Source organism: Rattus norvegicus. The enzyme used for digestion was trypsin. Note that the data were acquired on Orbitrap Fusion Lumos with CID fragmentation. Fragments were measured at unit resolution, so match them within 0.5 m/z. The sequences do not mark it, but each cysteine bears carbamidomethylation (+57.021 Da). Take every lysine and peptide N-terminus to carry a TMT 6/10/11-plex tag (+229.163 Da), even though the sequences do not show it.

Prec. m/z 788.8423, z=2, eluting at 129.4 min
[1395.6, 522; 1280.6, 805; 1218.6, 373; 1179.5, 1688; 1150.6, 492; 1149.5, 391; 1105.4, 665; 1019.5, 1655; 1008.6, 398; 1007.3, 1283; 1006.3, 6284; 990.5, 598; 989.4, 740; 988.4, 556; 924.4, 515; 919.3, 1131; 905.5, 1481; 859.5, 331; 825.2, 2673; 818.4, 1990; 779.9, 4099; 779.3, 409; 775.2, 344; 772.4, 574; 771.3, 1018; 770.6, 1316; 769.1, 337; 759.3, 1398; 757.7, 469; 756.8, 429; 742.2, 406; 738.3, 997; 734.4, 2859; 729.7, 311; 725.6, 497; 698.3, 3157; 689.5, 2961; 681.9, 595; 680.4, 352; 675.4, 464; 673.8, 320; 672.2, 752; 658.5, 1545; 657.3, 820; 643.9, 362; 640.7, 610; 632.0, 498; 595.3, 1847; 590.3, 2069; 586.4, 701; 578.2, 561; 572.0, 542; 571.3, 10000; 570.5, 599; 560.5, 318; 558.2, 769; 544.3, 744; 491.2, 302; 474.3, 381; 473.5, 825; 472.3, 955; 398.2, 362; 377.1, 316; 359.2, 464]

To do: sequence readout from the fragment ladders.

For the precursor at m/z 788.8423 in charge state 2+, the neutral mass is 1575.670 Da.

From a start of water plus a proton (19.018), the y ions read from the C-terminal end:
y 398.2: +379.2 = residues not identified by this step
y 558.2: +160.0 = C(+57.02)
y 672.2: +114.0 = N
y 759.3: +87.1 = S
y 919.3: +160.0 = C(+57.02)
y 1006.3: +87.0 = S
y 1105.4: +99.1 = V
y 1218.6: +113.2 = L/I
Last y -> MH+ (whole peptide): 358.1 = E with the terminal +229.16

b fragments, read from the N-terminus, starting with one proton (1.007):
b1 359.2: +358.2 = E with the terminal +229.16
b2 472.3: +113.1 = L/I
b3 571.3: +99.0 = V
b4 658.5: +87.2 = S
b5 818.4: +159.9 = C(+57.02)
b6 905.5: +87.1 = S
b7 1019.5: +114.0 = N
b8 1179.5: +160.0 = C(+57.02)
b9 1280.6: +101.1 = T
b10 1395.6: +115.0 = D
From the final b ion to the whole peptide (MH+ minus water): 163.1 = Y

The matching peptide is ELVSCSNCTDY; 1575.675 Da is its calculated mass. These steps cannot tell L from I.

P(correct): 99%
Assigned peaks:
571.3,b3
1006.3,y8
779.9,prec-H2O 2+
818.4,b5
1179.5,b8
1019.5,b7
658.5,b4
905.5,b6
759.3,y6
1007.3,y8 isotope
919.3,y7
472.3,b2
1280.6,b9
558.2,y4
672.2,y5
989.4,y8-NH3
1105.4,y9
988.4,y8-H2O
1395.6,b10
359.2,b1
742.2,y6-NH3
1218.6,y10
398.2,y3